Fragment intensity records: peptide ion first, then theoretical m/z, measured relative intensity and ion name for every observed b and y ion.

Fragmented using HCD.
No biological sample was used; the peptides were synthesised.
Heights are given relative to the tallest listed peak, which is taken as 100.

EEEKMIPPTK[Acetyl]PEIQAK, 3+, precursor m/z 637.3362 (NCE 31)
mz:147.113, abundance:26, id:y1
mz:218.150, abundance:9, id:y2
mz:259.092, abundance:14, id:b2
mz:343.198, abundance:36, id:y6^2
mz:346.208, abundance:4, id:y3
mz:459.293, abundance:14, id:y4
mz:516.230, abundance:3, id:b4
mz:527.301, abundance:11, id:y9^2
mz:575.827, abundance:42, id:y10^2
mz:588.335, abundance:9, id:y5
mz:613.310, abundance:8, id:b10^2
mz:647.271, abundance:13, id:b5
mz:685.388, abundance:100, id:y6
mz:760.355, abundance:39, id:b6
mz:855.493, abundance:10, id:y7
mz:956.541, abundance:8, id:y8
mz:1053.594, abundance:11, id:y9

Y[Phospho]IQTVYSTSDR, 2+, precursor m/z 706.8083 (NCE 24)
mz:175.119, abundance:2, id:y1
mz:290.146, abundance:1, id:y2
mz:357.121, abundance:12, id:b2
mz:377.178, abundance:4, id:y3
mz:478.226, abundance:5, id:y4
mz:485.180, abundance:13, id:b3
mz:528.751, abundance:10, id:y9^2
mz:565.258, abundance:22, id:y5
mz:585.293, abundance:1, id:y10^2
mz:586.227, abundance:12, id:b4
mz:685.296, abundance:6, id:b5
mz:728.321, abundance:100, id:y6
mz:827.389, abundance:19, id:y7
mz:848.359, abundance:3, id:b6
mz:928.437, abundance:36, id:y8
mz:1056.496, abundance:15, id:y9

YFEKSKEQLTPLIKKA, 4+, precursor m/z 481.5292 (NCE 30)
mz:218.150, abundance:49, id:y2
mz:230.168, abundance:5, id:y4^2
mz:311.139, abundance:41, id:b2
mz:335.237, abundance:89, id:y6^2
mz:346.245, abundance:48, id:y3
mz:385.760, abundance:13, id:y7^2
mz:418.884, abundance:13, id:b10^3
mz:440.182, abundance:8, id:b3
mz:442.302, abundance:5, id:y8^2
mz:451.235, abundance:6, id:b11^3
mz:452.613, abundance:5, id:y12^3
mz:456.727, abundance:5, id:b7^2
mz:459.329, abundance:53, id:y4
mz:495.312, abundance:12, id:y13^3
mz:520.756, abundance:9, id:b8^2
mz:538.326, abundance:29, id:y14^3
mz:570.853, abundance:4, id:y10^2
mz:572.413, abundance:21, id:y5
mz:577.298, abundance:15, id:b9^2
mz:587.349, abundance:63, id:y15^3
mz:612.021, abundance:3, id:b15^3
mz:627.822, abundance:29, id:b10^2
mz:669.466, abundance:100, id:y6
mz:676.348, abundance:8, id:b11^2
mz:678.417, abundance:12, id:y12^2
mz:732.890, abundance:10, id:b12^2
mz:742.464, abundance:9, id:y13^2
mz:770.513, abundance:10, id:y7
mz:883.598, abundance:4, id:y8

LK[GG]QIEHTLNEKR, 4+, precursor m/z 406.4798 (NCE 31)
mz:175.119, abundance:49, id:y1
mz:273.653, abundance:8, id:y4^2
mz:299.835, abundance:28, id:y7^3
mz:303.214, abundance:63, id:y2
mz:330.195, abundance:10, id:y5^2
mz:342.849, abundance:4, id:y8^3
mz:356.229, abundance:11, id:b2
mz:380.544, abundance:14, id:y9^3
mz:380.719, abundance:55, id:y6^2
mz:423.230, abundance:15, id:y10^3
mz:432.257, abundance:33, id:y3
mz:449.249, abundance:100, id:y7^2
mz:482.764, abundance:6, id:b7^2
mz:484.288, abundance:33, id:b3
mz:503.943, abundance:24, id:y11^3
mz:513.770, abundance:38, id:y8^2
mz:546.299, abundance:82, id:y4
mz:570.312, abundance:49, id:y9^2
mz:597.372, abundance:8, id:b4
mz:634.341, abundance:52, id:y10^2
mz:659.383, abundance:61, id:y5
mz:726.414, abundance:5, id:b5
mz:760.431, abundance:75, id:y6
mz:897.490, abundance:15, id:y7
mz:1026.533, abundance:11, id:y8

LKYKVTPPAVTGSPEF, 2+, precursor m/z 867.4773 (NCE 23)
mz:242.186, abundance:5, id:b2
mz:392.182, abundance:100, id:y3
mz:405.250, abundance:3, id:b3
mz:479.214, abundance:9, id:y4
mz:533.345, abundance:3, id:b4
mz:536.235, abundance:6, id:y5
mz:599.863, abundance:2, id:b11^2
mz:628.374, abundance:2, id:b12^2
mz:632.413, abundance:12, id:b5
mz:637.283, abundance:22, id:y6
mz:671.890, abundance:16, id:b13^2
mz:720.417, abundance:5, id:b14^2
mz:733.461, abundance:57, id:b6
mz:736.351, abundance:6, id:y7
mz:746.888, abundance:2, id:y14^2
mz:784.938, abundance:41, id:b15^2
mz:807.388, abundance:1, id:y8
mz:810.935, abundance:2, id:y15^2
mz:830.513, abundance:3, id:b7
mz:904.441, abundance:5, id:y9
mz:927.566, abundance:1, id:b8
mz:998.603, abundance:7, id:b9
mz:1001.494, abundance:62, id:y10
mz:1097.672, abundance:26, id:b10
mz:1102.542, abundance:11, id:y11
mz:1198.719, abundance:10, id:b11
mz:1201.610, abundance:2, id:y12
mz:1255.741, abundance:6, id:b12
mz:1329.705, abundance:2, id:y13
mz:1342.773, abundance:45, id:b13
mz:1492.768, abundance:4, id:y14

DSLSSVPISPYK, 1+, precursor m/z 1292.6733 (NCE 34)
mz:147.113, abundance:5, id:y1
mz:310.176, abundance:6, id:y2
mz:316.150, abundance:6, id:b3
mz:403.182, abundance:5, id:b4
mz:407.229, abundance:44, id:y3
mz:490.214, abundance:3, id:b5
mz:494.261, abundance:42, id:y4
mz:589.283, abundance:3, id:b6
mz:704.398, abundance:100, id:y6
mz:803.466, abundance:4, id:y7
mz:890.498, abundance:3, id:y8
mz:977.530, abundance:2, id:y9

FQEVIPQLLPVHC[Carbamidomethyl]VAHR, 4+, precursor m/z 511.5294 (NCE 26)
mz:175.119, abundance:4, id:y1
mz:276.134, abundance:16, id:b2
mz:325.836, abundance:4, id:y8^3
mz:363.531, abundance:4, id:y9^3
mz:383.215, abundance:3, id:y3
mz:390.190, abundance:18, id:y6^2
mz:405.177, abundance:18, id:b3
mz:439.724, abundance:1, id:y7^2
mz:476.263, abundance:100, id:y12^3
mz:482.283, abundance:3, id:y4
mz:488.251, abundance:98, id:y8^2
mz:504.245, abundance:45, id:b4
mz:544.793, abundance:45, id:y9^2
mz:601.335, abundance:44, id:y10^2
mz:617.329, abundance:31, id:b5
mz:642.314, abundance:10, id:y5
mz:665.364, abundance:11, id:y11^2
mz:713.890, abundance:40, id:y12^2
mz:714.382, abundance:39, id:b6
mz:779.373, abundance:7, id:y6
mz:842.441, abundance:14, id:b7
mz:955.525, abundance:6, id:b8
mz:975.494, abundance:10, id:y8

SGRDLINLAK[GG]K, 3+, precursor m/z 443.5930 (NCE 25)
mz:147.113, abundance:5, id:y1
mz:208.598, abundance:3, id:b4^2
mz:230.648, abundance:2, id:y3^2
mz:265.140, abundance:8, id:b5^2
mz:287.190, abundance:8, id:y4^2
mz:321.682, abundance:8, id:b6^2
mz:344.211, abundance:8, id:y5^2
mz:378.704, abundance:21, id:b7^2
mz:389.251, abundance:33, id:y2
mz:416.189, abundance:10, id:b4
mz:435.246, abundance:10, id:b8^2
mz:460.288, abundance:100, id:y3
mz:529.273, abundance:95, id:b5
mz:573.372, abundance:51, id:y4
mz:621.370, abundance:2, id:y10^2
mz:642.357, abundance:66, id:b6
mz:687.415, abundance:81, id:y5
mz:756.400, abundance:66, id:b7
mz:869.484, abundance:4, id:b8
mz:940.521, abundance:3, id:b9

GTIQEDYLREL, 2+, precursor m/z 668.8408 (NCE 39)
mz:132.102, abundance:5, id:y1
mz:159.076, abundance:16, id:b2
mz:261.145, abundance:3, id:y2
mz:272.160, abundance:5, id:b3
mz:400.219, abundance:21, id:b4
mz:417.246, abundance:51, id:y3
mz:529.262, abundance:1, id:b5
mz:530.330, abundance:40, id:y4
mz:693.393, abundance:100, id:y5
mz:807.352, abundance:2, id:b7
mz:808.420, abundance:69, id:y6
mz:920.436, abundance:5, id:b8
mz:937.463, abundance:89, id:y7
mz:1065.521, abundance:70, id:y8
mz:1076.537, abundance:2, id:b9
mz:1178.605, abundance:10, id:y9